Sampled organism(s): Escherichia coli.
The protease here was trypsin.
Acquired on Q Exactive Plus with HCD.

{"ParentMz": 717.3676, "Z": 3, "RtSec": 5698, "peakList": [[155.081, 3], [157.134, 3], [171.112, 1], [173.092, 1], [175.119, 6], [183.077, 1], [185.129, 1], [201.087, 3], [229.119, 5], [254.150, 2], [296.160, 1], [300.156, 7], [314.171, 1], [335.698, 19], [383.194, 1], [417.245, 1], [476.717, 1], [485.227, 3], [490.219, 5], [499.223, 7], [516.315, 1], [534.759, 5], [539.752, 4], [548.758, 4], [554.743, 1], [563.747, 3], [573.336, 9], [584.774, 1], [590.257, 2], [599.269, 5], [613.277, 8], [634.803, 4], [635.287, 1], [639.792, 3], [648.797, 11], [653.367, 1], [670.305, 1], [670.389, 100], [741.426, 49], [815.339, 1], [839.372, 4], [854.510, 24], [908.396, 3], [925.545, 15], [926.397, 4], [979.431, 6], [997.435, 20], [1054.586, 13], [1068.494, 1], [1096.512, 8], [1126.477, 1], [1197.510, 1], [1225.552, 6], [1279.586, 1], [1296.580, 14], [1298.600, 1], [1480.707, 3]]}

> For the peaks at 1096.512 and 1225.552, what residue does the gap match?
Taking the difference yields 129.040, in agreement with glutamate (E), residue mass 129.043.

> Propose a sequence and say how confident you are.
GPLDHDGFSAVEAIAPGVIER (0.99)

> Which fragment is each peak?
670.39 = y6 | 741.43 = y7 | 854.51 = y8 | 997.44 = b10 | 335.70 = y6^2 | 925.55 = y9 | 1296.58 = b13 | 1054.59 = y10 | 648.80 = b13^2 | 573.34 = y5 | 613.28 = b12^2 | 1096.51 = b11 | 300.16 = internal AVE | 499.22 = b10^2 | 175.12 = y1 | 1225.55 = b12 | 979.43 = b10-H2O | 229.12 = internal LD | 490.22 = b10-H2O^2 | 548.76 = b11^2 | 839.37 = b8 | 539.75 = b11-H2O^2 | 926.40 = b9 | 1480.71 = b15 | 639.79 = b13-H2O^2 | 157.13 = internal AI-CO | 155.08 = b2 | 908.40 = b9-H2O | 201.09 = internal EA | 254.15 = internal PGV | 314.17 = internal EAI | 296.16 = internal EAI-H2O | 417.25 = y3 | 516.32 = y4 | 183.08 = internal EA-H2O | 185.13 = internal AI | 635.29 = b6 | 173.09 = internal EA-CO | 383.19 = b4 | 171.11 = internal AV | 653.37 = y6-NH3

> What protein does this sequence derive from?
ATP synthase subunit alpha (atpA, P0ABB2), residues 119 to 139.

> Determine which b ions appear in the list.
b2, b4, b6, b8, b9, b10, b11, b12, b13 and b15.